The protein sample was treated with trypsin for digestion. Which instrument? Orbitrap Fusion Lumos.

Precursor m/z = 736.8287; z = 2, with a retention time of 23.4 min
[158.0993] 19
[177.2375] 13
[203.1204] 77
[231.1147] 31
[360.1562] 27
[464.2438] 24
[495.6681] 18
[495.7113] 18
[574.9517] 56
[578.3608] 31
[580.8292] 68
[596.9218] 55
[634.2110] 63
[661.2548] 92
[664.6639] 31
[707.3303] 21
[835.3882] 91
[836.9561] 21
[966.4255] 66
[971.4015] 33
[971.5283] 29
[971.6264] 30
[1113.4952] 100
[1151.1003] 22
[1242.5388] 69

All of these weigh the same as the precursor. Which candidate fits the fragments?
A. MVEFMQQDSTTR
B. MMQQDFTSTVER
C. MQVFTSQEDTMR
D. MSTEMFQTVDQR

A. Totals of matched b and y ions: 8 for A, 0 for B, 0 for C and 0 for D.

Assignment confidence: high, 99%
Annotation: a_2 203.12, b_2 231.11, b_3 360.16, y_4 464.24, y_6 707.33, y_7 835.39, y_8 966.43, y_9 1113.50, y_10 1242.54